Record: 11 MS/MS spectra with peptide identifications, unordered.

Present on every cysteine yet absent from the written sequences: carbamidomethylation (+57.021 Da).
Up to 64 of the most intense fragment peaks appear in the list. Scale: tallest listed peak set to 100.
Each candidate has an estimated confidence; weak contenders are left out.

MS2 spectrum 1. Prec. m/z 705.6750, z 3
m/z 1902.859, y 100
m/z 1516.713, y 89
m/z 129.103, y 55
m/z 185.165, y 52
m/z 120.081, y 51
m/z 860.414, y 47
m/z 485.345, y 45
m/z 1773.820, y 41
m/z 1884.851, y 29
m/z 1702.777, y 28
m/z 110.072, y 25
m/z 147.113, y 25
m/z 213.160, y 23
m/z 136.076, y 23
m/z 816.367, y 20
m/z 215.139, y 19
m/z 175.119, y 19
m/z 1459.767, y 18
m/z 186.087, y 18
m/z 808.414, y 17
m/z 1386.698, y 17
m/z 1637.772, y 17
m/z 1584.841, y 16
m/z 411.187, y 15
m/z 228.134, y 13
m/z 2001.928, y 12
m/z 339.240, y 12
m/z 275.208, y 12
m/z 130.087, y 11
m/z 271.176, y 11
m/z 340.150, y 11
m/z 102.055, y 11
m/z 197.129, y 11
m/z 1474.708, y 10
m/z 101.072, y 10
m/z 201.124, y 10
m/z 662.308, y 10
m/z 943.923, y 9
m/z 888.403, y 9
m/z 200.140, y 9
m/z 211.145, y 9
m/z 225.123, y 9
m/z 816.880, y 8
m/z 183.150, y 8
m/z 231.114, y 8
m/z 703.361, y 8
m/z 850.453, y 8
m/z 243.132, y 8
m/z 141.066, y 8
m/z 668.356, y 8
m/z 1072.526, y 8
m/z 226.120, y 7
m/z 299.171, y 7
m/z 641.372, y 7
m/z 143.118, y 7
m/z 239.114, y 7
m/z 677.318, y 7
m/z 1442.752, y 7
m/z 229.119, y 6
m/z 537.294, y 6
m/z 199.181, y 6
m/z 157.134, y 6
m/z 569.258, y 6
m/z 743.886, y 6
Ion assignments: y1 (175.12), y12 (1516.71), y13++ (816.37), y14 (1702.78), y15 (1773.82), y16 (1902.86), y17 (2001.93), b2 (213.16), y16-H2O (1884.85), a2 (185.17), E immonium (102.06)
Sequence: IVEAADGLINWDDENRER (prob. 0.90)

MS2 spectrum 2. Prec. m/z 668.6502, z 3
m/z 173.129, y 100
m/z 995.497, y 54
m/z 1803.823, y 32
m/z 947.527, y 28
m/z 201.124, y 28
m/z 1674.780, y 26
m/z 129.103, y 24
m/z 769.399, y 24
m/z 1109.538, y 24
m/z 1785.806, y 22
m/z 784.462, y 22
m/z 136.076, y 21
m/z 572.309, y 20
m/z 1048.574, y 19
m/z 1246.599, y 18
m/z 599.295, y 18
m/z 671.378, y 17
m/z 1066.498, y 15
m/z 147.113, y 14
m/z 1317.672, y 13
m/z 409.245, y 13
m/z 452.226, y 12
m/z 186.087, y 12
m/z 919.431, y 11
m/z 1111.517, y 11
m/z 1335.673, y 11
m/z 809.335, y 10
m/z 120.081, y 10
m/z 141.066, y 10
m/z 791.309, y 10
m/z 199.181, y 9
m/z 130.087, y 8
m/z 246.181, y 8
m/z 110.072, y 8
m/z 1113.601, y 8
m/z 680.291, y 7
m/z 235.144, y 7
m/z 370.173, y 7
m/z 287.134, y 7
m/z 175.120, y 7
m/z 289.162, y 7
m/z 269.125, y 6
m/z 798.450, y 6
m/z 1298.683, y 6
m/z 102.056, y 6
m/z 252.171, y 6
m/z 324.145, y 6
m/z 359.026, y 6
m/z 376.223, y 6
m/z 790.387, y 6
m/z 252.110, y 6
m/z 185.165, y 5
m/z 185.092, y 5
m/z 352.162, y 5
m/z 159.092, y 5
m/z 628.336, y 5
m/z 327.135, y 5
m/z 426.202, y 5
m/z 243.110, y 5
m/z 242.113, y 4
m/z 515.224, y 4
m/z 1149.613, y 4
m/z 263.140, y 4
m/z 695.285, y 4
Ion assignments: y1 (175.12), y3 (289.16), y4 (452.23), y5 (599.30), y7 (769.40), y9 (995.50), y10 (1109.54), y11 (1246.60), y15 (1674.78), y16 (1803.82), b2 (201.12), y16-H2O (1785.81), b5-H2O (426.20), a2 (173.13), GQ internal (186.09), GGQ internal (243.11), HN internal (252.11), WH internal (324.15), E immonium (102.06), H immonium (110.07), F immonium (120.08), Y immonium (136.08), W immonium (159.09)
Sequence: SLEGGQWHNPEGLFYGGR (prob. 0.99)

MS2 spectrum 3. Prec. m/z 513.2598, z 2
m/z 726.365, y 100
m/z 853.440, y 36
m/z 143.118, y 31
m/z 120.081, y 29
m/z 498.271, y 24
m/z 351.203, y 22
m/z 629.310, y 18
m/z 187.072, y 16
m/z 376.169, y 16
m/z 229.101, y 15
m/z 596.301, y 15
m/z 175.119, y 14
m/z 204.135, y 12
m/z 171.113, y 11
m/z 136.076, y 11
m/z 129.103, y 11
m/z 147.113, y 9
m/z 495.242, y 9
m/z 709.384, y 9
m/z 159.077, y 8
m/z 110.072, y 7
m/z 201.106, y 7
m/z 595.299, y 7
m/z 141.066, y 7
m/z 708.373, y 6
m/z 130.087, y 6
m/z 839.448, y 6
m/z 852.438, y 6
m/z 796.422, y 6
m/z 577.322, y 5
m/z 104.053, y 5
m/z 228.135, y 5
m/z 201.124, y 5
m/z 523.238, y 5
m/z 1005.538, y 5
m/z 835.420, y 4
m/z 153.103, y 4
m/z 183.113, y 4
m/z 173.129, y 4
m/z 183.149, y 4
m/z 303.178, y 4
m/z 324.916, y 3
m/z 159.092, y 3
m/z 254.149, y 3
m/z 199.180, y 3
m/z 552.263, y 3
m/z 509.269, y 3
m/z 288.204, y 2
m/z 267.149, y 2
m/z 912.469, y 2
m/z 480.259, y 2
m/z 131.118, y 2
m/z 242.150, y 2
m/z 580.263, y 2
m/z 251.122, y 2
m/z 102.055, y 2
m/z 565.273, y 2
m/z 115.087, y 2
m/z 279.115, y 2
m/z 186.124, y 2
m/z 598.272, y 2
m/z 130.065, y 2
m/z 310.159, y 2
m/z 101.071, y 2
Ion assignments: y1 (147.11), y2 (204.14), y3 (351.20), y4 (498.27), y5 (629.31), y6 (726.37), y7 (839.45), b2 (187.07), y1-H2O (129.10), y1-NH3 (130.09), y2-H2O (186.12), y4-H2O (480.26), a2 (159.08), PM-CO internal (201.11), PM internal (229.10), MF-CO internal (251.12), MF internal (279.12), PMF internal (376.17), PMFF internal (523.24), PMFFG internal (580.26), M immonium (104.05), F immonium (120.08)
Sequence: ADLPMFFGK (prob. 0.99)

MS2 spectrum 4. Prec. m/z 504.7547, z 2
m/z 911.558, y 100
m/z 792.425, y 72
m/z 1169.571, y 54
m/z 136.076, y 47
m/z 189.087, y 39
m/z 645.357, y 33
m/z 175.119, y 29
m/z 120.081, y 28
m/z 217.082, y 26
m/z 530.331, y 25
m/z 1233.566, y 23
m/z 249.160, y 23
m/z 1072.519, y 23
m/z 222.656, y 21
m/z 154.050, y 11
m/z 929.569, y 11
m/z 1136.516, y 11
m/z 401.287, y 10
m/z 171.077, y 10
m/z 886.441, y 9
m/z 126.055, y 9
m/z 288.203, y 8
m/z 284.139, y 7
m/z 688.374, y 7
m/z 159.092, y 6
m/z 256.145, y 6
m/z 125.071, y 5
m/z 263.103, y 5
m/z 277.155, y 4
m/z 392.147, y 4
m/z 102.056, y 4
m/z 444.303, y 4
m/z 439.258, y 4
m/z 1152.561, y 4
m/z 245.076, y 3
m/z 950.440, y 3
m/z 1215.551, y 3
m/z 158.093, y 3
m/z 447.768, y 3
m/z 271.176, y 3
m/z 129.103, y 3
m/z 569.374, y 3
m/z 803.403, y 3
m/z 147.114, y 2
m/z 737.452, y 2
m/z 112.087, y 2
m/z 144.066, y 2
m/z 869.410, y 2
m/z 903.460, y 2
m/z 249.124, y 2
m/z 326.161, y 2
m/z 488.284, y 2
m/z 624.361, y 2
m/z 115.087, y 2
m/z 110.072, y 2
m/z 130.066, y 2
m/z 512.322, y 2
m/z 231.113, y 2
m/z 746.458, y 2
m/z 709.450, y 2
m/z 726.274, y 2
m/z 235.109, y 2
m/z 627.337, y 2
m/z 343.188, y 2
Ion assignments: y1 (175.12), y2 (288.20), y3 (401.29), y4 (530.33), y5 (645.36), y6 (792.43), b2 (217.08), y1-NH3 (158.09), y2-NH3 (271.18), y4-H2O (512.32), y7-H2O (903.46), a2 (189.09), EFD internal (392.15), E immonium (102.06), R-NH3 immonium (112.09), F immonium (120.08)
Sequence: SEFDEILR (prob. 0.99)

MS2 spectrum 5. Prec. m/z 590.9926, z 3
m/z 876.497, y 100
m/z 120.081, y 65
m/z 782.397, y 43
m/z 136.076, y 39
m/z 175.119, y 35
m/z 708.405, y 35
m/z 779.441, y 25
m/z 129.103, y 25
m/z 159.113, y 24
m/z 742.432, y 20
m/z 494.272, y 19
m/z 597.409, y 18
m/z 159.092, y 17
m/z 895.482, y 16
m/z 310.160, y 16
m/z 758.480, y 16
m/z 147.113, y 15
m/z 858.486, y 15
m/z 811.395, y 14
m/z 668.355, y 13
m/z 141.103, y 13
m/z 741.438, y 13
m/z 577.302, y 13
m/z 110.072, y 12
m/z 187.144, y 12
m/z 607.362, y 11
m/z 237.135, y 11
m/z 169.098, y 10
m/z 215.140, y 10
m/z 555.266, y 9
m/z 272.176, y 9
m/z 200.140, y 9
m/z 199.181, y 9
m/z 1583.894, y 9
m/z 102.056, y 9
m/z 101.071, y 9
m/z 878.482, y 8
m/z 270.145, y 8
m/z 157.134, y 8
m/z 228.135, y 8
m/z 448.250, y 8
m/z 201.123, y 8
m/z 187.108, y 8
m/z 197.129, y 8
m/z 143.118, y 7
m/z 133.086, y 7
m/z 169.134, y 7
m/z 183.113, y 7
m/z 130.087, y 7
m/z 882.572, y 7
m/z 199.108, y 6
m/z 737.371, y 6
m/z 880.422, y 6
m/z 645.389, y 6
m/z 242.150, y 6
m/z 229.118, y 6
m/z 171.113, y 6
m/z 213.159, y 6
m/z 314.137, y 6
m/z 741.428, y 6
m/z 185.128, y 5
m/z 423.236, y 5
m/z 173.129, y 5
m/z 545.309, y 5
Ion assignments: y1 (175.12), y3 (423.24), y4 (494.27), y5 (607.36), y6 (708.41), y7 (779.44), y8 (876.50), b2 (237.14), b5 (555.27), b6 (668.36), b7 (782.40), b8 (895.48), y8-H2O (858.49), PA-CO internal (141.10), GL-CO internal (143.12), IA-CO internal (157.13), PA internal (169.10), GL internal (171.11), IA internal (185.13), TI-CO internal (187.14), TI-H2O internal (197.13), LN-CO internal (200.14), TI internal (215.14), LN internal (228.14), PAT internal (270.15), H immonium (110.07), F immonium (120.08)
Sequence: VHNFGLNLPATIATFR (prob. 0.99)

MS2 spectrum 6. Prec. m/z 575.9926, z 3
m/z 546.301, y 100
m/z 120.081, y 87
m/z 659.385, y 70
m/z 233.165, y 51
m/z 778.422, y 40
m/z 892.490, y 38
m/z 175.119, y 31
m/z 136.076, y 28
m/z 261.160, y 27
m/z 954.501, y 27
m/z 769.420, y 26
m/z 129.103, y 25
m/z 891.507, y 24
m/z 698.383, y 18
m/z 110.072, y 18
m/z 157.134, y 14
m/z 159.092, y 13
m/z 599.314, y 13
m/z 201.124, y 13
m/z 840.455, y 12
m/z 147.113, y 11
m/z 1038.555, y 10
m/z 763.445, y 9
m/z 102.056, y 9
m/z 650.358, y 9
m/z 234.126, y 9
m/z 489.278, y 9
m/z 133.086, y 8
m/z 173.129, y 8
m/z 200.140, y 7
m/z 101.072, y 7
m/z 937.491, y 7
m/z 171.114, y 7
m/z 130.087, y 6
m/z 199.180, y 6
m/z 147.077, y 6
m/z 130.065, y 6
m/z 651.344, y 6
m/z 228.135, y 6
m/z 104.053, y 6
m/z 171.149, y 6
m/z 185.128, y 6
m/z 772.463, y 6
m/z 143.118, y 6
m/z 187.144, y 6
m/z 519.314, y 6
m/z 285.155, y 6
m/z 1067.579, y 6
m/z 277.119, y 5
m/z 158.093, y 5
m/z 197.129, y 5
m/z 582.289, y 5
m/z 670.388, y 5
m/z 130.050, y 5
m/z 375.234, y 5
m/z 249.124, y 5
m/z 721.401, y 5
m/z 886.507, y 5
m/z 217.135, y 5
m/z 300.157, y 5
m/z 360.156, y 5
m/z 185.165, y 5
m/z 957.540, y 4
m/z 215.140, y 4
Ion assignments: y1 (175.12), y3 (375.23), y4 (489.28), y5 (546.30), y6 (659.39), y7 (772.46), y8 (886.51), y9 (957.54), b5 (599.31), b5++ (300.16), b6 (698.38), b7 (769.42), b8 (840.46), b9 (954.50), b10 (1067.58), y1-NH3 (158.09), b5-NH3 (582.29), a6 (670.39), NVA internal (285.16), Q immonium (101.07)
Sequence: KDIQNVAANIIGNLSR (prob. 0.99)

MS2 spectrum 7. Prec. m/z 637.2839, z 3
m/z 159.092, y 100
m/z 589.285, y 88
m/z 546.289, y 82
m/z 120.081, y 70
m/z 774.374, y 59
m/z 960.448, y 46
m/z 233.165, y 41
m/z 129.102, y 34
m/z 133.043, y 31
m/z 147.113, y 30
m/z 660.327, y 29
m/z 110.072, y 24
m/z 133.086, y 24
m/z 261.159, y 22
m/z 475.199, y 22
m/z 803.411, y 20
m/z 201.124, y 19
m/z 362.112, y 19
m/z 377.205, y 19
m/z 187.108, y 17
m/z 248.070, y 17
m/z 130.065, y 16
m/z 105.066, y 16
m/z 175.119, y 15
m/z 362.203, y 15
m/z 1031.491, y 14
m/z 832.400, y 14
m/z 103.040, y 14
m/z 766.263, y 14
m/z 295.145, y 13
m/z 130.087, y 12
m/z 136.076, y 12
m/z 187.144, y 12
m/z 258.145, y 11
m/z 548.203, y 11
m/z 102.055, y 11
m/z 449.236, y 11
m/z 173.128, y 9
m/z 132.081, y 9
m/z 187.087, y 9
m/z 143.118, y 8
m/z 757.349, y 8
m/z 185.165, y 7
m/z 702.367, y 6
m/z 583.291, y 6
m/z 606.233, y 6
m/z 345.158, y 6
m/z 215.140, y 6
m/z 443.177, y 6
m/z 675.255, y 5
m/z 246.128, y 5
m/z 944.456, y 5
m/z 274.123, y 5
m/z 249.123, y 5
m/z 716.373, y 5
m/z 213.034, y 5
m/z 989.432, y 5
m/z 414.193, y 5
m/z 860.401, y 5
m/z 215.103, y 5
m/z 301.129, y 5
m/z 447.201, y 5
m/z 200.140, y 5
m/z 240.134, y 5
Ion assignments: y1 (147.11), y3 (261.16), y4 (362.20), y5 (449.24), y6 (546.29), y7 (660.33), y8 (774.37), y9 (960.45), y10 (1031.49), b2 (248.07), b3 (362.11), b4 (475.20), b5 (606.23), b6 (766.26), y1-H2O (129.10), y1-NH3 (130.09), y2-NH3 (187.11), y8-NH3 (757.35), a4 (447.20), CL-CO internal (246.13), CL internal (274.12), WN internal (301.13), CLA internal (345.16), C(cam) immonium (133.04), W immonium (159.09)
Sequence: SCNLMCLAWNNPSTGGK (prob. 0.99)

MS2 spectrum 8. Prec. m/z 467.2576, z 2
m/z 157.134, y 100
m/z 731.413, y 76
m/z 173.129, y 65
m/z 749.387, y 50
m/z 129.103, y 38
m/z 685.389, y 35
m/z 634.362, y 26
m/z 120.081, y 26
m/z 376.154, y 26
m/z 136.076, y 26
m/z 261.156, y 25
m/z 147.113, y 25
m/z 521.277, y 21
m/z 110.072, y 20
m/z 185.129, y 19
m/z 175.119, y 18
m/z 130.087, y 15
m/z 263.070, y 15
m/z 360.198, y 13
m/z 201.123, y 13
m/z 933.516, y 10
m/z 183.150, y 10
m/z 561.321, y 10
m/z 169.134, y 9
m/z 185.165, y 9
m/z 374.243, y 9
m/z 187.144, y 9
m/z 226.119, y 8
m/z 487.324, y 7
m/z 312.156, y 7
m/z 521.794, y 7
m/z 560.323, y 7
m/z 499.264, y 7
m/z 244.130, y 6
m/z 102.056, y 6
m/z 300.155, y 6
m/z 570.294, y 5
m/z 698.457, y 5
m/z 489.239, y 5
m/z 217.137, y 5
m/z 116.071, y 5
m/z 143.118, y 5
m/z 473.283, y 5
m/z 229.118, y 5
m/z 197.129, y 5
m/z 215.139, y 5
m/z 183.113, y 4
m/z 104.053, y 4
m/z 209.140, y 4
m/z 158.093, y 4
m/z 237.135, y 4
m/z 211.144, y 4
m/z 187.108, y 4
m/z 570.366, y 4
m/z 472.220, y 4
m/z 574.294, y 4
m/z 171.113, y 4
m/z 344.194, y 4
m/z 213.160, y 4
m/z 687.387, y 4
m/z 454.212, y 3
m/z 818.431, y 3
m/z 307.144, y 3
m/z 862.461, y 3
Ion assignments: y1 (147.11), y2 (261.16), y3 (374.24), y4 (487.32), y5 (634.36), y6 (749.39), b2 (185.13), b3 (300.16), y1-H2O (129.10), y1-NH3 (130.09), y2-NH3 (244.13), y5-CH4SO (570.37), y6-CH4SO (685.39), a2 (157.13), LDM(ox) internal (376.15), LDM(ox)L internal (489.24), M immonium (104.05)
Sequence: ALDM(ox)LLNK (prob. 0.99)

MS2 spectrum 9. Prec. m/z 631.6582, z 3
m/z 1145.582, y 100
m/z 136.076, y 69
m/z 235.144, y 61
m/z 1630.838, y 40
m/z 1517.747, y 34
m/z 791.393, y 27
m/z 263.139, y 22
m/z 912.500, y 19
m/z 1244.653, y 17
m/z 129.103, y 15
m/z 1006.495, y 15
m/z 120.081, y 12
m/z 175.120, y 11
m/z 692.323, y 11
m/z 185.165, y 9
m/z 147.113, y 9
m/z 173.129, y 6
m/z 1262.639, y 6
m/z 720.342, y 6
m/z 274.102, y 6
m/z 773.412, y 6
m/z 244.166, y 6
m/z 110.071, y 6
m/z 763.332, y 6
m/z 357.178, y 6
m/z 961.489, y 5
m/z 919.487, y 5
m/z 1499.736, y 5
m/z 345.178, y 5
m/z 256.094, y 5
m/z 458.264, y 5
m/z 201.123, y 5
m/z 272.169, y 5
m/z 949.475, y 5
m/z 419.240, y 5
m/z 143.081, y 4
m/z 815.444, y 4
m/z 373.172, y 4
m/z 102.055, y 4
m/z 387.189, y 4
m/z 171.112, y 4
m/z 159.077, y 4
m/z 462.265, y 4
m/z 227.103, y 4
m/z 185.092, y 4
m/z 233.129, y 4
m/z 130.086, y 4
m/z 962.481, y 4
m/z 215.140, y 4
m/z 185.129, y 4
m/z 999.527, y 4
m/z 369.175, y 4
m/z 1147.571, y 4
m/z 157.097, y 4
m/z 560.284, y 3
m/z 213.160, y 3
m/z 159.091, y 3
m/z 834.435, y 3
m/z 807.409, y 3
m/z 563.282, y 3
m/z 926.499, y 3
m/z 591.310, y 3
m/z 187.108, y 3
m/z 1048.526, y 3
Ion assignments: y1 (175.12), y4 (462.27), y5 (591.31), y7 (791.39), y8 (919.49), y9 (1048.53), y10 (1145.58), y11 (1244.65), y14 (1517.75), y15 (1630.84), b2 (263.14), y7-H2O++ (387.19), y14-H2O (1499.74), y15-NH3++ (807.41), a2 (235.14), GT internal (159.08), IG internal (171.11), SL-CO internal (173.13), VI-CO internal (185.17), SL internal (201.12), VI internal (213.16), PE internal (227.10), GTD-H2O internal (256.09), GTD internal (274.10), GTDV internal (373.17), E immonium (102.06), Y immonium (136.08)
Sequence: YVIGTDVPEKAEESSLR (prob. 0.99)

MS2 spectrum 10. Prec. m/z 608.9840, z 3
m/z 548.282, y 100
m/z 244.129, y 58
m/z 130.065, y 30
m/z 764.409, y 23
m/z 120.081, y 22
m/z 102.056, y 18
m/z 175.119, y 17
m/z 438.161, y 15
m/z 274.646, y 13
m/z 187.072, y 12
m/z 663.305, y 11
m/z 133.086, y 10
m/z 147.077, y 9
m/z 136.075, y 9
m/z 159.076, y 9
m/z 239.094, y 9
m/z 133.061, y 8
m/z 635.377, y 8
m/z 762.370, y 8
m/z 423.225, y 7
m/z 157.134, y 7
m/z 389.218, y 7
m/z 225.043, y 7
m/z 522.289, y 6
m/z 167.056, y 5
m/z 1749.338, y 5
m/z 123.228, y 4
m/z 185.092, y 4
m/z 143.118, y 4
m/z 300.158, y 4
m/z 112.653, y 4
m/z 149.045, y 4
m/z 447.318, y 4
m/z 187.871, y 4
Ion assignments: y1 (175.12), y4 (548.28), y4++ (274.65), y5 (663.31), y6 (762.37), b4 (423.23), b5 (522.29), b6 (635.38), b7 (764.41), a2 (185.09), GE-CO internal (159.08), GE internal (187.07), ELG internal (300.16), E immonium (102.06), F immonium (120.08)
Sequence: DPPIVLELGEVDPFER (prob. 0.99)

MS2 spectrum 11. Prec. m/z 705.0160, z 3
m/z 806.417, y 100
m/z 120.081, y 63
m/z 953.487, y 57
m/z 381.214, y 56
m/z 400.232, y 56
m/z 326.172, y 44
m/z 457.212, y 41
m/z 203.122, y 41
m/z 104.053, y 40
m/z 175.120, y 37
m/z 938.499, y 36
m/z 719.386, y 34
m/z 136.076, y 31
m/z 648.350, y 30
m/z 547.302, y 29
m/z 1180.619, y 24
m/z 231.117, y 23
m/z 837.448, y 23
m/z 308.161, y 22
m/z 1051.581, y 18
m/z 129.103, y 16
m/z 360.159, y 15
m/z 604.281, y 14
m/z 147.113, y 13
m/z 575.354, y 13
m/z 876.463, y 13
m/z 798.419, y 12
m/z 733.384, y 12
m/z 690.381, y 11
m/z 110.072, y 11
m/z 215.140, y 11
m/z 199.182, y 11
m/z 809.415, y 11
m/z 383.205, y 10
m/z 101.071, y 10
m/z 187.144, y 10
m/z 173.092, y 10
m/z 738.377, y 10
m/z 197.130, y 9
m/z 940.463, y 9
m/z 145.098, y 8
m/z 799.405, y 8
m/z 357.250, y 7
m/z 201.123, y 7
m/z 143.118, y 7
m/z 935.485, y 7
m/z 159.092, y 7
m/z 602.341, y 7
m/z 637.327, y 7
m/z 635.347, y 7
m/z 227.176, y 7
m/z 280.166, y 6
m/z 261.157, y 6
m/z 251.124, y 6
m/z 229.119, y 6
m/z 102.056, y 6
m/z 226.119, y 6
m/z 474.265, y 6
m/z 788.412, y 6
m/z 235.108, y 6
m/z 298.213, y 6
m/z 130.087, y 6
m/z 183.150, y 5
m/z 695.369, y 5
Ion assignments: y1 (175.12), y4 (474.27), y5 (637.33), y6 (738.38), y7 (809.42), y8 (940.46), b2 (173.09), b7 (798.42), a2 (145.10), E immonium (102.06), M immonium (104.05), H immonium (110.07), F immonium (120.08), Y immonium (136.08)
Sequence: TAFIVEHDFIMATYLADR (prob. 0.90)

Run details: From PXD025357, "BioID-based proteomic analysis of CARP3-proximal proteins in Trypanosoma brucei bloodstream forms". In terms of species, the sample is from Trypanosoma brucei. The proteins underwent trypsin digestion. Acquisition instrument: Q Exactive. Fragment m/z values are singly charged equivalents where a charge could be assigned, and as recorded otherwise.